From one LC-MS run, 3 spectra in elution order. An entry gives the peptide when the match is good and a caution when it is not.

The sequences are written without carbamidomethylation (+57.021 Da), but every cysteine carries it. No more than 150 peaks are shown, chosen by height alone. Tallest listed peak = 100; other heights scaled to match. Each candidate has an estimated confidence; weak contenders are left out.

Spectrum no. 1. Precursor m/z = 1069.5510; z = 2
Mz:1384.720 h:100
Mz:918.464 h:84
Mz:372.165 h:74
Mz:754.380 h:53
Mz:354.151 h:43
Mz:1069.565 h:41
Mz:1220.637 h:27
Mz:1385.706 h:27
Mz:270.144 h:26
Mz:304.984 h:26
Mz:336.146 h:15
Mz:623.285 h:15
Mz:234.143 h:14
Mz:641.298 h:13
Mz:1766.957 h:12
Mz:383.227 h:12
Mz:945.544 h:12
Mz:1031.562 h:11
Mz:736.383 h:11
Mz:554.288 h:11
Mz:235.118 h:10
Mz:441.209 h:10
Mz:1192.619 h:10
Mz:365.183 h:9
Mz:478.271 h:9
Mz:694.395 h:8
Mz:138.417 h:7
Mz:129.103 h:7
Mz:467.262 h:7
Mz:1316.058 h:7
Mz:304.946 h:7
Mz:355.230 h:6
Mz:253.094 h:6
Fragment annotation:
ion	m/z
y1-H2O	129.103
y2	234.143
internal HP	235.118
internal PTA	270.144
b3-H2O	354.151
y3	365.183
b3	372.165
internal PTAL	383.227
internal PSQQ	441.209
internal LPQQ	467.262
y4	478.271
b10++	554.288
b6-H2O	623.285
b6	641.298
b7-H2O	736.383
b7	754.380
y8	918.464
y9	1031.562
b11	1220.637
y12	1384.720
y16	1766.957
Candidate: FSHPTALPQQLPSQQLMSK
Probability: 90%
Also possible: n/a
Chemical formula: C95H152N26O28S
Taxon: Mus musculus
Measured neutral mass: 2137.087 Da
Order not fixed by the main ion series: F1-H3, P4-A6, P8-Q10, P12-Q15, S18-K19

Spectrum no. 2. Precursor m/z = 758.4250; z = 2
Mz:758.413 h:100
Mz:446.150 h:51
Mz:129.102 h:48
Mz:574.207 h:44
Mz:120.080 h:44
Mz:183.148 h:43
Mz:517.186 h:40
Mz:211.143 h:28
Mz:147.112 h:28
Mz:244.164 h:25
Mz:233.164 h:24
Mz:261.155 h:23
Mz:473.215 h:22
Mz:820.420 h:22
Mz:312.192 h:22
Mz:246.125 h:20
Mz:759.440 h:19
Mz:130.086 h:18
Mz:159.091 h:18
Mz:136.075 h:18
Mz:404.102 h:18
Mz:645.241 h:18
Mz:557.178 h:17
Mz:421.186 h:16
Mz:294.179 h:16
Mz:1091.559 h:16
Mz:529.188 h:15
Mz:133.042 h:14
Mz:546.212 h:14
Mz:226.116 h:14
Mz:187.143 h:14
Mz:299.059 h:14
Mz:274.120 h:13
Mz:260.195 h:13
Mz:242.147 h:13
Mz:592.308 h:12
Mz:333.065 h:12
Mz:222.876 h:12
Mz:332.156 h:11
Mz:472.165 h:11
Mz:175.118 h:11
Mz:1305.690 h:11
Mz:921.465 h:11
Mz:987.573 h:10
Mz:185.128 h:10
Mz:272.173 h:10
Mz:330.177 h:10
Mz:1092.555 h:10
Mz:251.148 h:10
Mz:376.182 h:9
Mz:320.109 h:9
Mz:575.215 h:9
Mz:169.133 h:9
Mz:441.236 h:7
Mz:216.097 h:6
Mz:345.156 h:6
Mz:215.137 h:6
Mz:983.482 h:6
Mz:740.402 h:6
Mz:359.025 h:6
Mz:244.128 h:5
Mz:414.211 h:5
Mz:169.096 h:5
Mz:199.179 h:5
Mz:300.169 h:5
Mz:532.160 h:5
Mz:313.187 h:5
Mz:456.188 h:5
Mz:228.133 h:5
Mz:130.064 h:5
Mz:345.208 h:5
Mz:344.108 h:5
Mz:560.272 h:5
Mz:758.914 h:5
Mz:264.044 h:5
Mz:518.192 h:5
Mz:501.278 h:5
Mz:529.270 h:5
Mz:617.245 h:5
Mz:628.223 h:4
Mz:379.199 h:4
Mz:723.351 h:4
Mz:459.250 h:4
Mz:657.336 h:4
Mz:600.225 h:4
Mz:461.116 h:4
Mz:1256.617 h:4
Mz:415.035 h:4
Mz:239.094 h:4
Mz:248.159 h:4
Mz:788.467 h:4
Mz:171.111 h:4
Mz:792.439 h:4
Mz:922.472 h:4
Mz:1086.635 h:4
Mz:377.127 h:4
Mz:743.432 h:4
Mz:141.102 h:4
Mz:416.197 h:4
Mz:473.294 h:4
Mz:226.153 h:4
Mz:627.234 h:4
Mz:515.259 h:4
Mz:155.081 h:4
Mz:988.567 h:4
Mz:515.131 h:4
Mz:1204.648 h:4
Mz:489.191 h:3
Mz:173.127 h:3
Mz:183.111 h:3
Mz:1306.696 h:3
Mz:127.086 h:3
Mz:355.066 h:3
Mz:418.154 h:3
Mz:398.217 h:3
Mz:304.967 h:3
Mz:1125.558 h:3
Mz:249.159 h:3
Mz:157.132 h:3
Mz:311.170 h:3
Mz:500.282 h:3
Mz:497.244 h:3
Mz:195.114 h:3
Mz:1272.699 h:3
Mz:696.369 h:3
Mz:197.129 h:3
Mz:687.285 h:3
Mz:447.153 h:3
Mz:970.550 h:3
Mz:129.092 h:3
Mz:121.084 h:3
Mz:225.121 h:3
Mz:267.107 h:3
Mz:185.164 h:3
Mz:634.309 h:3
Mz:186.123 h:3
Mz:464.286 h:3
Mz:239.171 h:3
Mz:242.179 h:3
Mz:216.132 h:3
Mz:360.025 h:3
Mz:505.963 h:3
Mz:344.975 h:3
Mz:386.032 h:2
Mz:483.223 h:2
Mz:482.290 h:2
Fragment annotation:
ion	m/z
y1-H2O	129.102
y1-NH3	130.086
y1	147.112
W immonium	159.091
a2	216.132
b2-H2O	226.116
b2	244.128
y2	260.195
a4	501.278
b4	529.270
b5	657.336
y7	788.467
y9-NH3	970.550
y9	987.573
y10	1086.635
b10-H2O	1125.558
y11	1272.699
Candidate: KDWVQAINSTLLK
Probability: 90%
Also possible: n/a
Chemical formula: C69H114N18O20
Taxon: Mus musculus
Measured neutral mass: 1514.835 Da
Order not fixed by the main ion series: K1-D2, I7-L11

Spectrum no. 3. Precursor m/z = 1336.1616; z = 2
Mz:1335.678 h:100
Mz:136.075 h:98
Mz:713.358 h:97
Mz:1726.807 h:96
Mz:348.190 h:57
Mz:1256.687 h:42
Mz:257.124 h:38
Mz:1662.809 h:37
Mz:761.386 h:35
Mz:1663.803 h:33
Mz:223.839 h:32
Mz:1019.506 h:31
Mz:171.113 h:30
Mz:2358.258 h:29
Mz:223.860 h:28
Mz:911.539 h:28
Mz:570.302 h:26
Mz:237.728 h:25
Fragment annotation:
ion	m/z
Y immonium	136.075
internal VA	171.113
b3	348.190
b8	761.386
y10	1019.506
y16	1726.807
Candidate: LAYVAAGDLAPMNAFFGGLAAQEVM(+15.99)K
Probability: 55%
Also possible: n/a
Measured neutral mass: 2670.309 Da

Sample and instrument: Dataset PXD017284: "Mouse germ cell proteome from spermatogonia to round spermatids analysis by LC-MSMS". Sample from Mus musculus. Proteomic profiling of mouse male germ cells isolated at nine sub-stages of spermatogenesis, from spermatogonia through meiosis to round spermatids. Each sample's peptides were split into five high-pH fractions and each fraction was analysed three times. The sample: material: male germ cells; fraction: fraction 5. The proteins underwent trypsin digestion. Precursors were fragmented using HCD; instrument: Q Exactive HF.